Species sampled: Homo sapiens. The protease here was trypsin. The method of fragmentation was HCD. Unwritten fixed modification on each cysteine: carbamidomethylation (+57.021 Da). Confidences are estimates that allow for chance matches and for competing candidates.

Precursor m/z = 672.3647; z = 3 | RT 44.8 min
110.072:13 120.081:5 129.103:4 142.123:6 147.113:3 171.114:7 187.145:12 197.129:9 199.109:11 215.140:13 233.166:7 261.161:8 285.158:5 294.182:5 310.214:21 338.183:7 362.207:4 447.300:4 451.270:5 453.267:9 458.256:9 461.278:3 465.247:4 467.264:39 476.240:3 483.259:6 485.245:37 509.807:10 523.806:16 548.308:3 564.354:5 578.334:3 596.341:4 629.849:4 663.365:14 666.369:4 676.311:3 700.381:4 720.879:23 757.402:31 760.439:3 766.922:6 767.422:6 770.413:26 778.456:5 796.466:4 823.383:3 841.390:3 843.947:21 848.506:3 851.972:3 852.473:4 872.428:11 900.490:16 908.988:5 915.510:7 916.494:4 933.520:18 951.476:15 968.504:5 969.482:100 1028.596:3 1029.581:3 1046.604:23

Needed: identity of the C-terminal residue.
The residue is lysine (K).

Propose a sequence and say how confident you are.
TPNGLILSHLPN(+0.98)GPTAHFK - 0.98

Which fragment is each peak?
110.072 immonium H; 120.081 immonium F; 129.103 y1-H2O; 147.113 y1; 171.114 a2; 199.109 b2; 285.158 a3; 294.182 y2; 338.183 internal LSH; 451.270 internal ILSH; 458.256 b9-H2O^2; 465.247 b5-H2O; 467.264 b9^2; 476.240 y9-H2O^2; 483.259 b5; 485.245 y9^2; 523.806 b10^2; 578.334 b6-H2O; 596.341 b6; 629.849 b12^2; 700.381 y6; 757.402 y7; 766.922 y14^2; 767.422 y14^2 iso1; 778.456 b8-H2O; 796.466 b8; 851.972 y16^2; 852.473 y16^2 iso1; 872.428 y8; 908.988 y17^2; 915.510 b9-H2O; 916.494 b9-NH3; 933.520 b9; 951.476 y9-H2O; 969.482 y9; 1028.596 b10-H2O; 1029.581 b10-NH3; 1046.604 b10